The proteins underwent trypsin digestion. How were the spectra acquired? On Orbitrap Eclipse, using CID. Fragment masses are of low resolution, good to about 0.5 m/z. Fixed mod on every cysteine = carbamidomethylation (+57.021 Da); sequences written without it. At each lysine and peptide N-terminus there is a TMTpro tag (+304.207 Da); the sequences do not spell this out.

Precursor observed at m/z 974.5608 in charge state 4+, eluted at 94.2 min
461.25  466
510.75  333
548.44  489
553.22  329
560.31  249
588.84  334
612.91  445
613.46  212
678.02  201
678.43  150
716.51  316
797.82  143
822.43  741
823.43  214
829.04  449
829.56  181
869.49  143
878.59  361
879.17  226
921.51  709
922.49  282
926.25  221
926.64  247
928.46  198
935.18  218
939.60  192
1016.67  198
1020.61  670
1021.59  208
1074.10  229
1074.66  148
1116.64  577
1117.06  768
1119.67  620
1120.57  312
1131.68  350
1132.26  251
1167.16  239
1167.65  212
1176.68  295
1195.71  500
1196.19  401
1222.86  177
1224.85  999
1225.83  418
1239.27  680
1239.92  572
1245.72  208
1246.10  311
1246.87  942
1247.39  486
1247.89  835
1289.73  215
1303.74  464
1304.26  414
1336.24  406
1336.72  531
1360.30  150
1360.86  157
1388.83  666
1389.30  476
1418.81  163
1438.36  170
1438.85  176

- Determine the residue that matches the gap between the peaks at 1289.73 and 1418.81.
  With a residue mass of 129.04, glutamate (E) matches the gap of 129.08.

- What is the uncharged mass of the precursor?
  The calculation (m/z − 1.00728) × 4 returns 3894.214 Da.

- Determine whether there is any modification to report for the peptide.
  No reportable modification.

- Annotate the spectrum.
  - 1224.85: y5+
- 822.43: b5+
- 921.51: b6+
- 1239.27: y14++
- 1020.61: b7+
- 1388.83: y17++
- 1119.67: b8+
- 1195.71: y13++
- 548.44: y2+
- 1303.74: y15++
- 612.91: y5++
- 1225.83: y5+ isotope
- 1336.24: b20++
- 878.59: y7++
- 1120.57: b8+ isotope
- 1176.68: b9+
- 922.49: b6+ isotope
- 560.31: b8++
- 1167.16: y12++
- 935.18: y8++
- 1289.73: b10+
- 823.43: b5+ isotope
- 1021.59: b7+ isotope
- 1016.67: y9++
- 1438.36: y18++
- 1418.81: b11+
- 1360.30: y16++
- 797.82: y13+++

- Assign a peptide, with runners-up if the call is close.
  SDTVDVVVGLESGADDYIVKPFKPK (confidence 0.99)

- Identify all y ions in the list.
  y2, y5, y7, y8, y9, y12, y13, y14, y15, y16, y17 and y18.